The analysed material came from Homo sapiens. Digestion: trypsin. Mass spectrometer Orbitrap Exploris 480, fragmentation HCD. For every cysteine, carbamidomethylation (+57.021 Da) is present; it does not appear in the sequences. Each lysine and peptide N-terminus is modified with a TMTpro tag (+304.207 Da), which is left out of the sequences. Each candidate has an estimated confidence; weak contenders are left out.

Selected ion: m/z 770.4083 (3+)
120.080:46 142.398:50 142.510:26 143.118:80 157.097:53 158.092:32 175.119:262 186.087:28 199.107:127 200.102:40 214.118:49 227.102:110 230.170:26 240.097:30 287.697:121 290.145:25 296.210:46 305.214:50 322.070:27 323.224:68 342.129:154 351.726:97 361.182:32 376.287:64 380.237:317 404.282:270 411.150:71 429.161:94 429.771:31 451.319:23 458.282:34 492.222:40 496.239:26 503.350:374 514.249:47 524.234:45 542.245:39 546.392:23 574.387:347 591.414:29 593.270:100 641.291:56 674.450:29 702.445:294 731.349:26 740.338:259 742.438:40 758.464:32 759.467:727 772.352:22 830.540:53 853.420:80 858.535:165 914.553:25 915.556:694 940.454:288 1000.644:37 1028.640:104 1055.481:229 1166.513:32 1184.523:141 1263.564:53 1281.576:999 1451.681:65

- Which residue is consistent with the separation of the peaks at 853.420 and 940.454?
  Gap 87.034: serine (S), residue mass 87.032.

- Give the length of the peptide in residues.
  It contains 19 residues.

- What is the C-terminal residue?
  That is arginine (R).

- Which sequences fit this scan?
  1. VVAQGVGIPEDSIFTMADR (confidence 0.99)

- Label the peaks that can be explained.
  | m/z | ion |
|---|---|
| 1281.576 | y11 |
| 759.467 | b5 |
| 915.556 | b7 |
| 503.350 | b2 |
| 574.387 | b3 |
| 702.445 | b4 |
| 940.454 | y8 |
| 404.282 | b1 |
| 175.119 | y1 |
| 740.338 | y6 |
| 1055.481 | y9 |
| 858.535 | b6 |
| 342.129 | PED internal |
| 1184.523 | y10 |
| 199.107 | PE-CO internal |
| 227.102 | PE internal |
| 1028.640 | b8 |
| 593.270 | y5 |
| 429.161 | PEDS internal |
| 853.420 | y7 |
| 1451.681 | y13 |
| 376.287 | a1 |
| 641.291 | y11 2+ |
| 157.097 | GV internal |
| 830.540 | a6 |
| 1263.564 | y11-H2O |
| 305.214 | cleaved tag |
| 214.118 | GVG internal |
| 120.080 | imm F |
| 200.102 | AQ internal |
| 742.438 | b5-NH3 |
| 492.222 | y4 |
| 542.245 | PEDSI internal |
| 1000.644 | a8 |
| 361.182 | y3 |
| 158.092 | y1-NH3 |
| 1166.513 | y10-H2O |
| 674.450 | a4 |
| 186.087 | QG internal |
| 290.145 | y2 |
| 546.392 | a3 |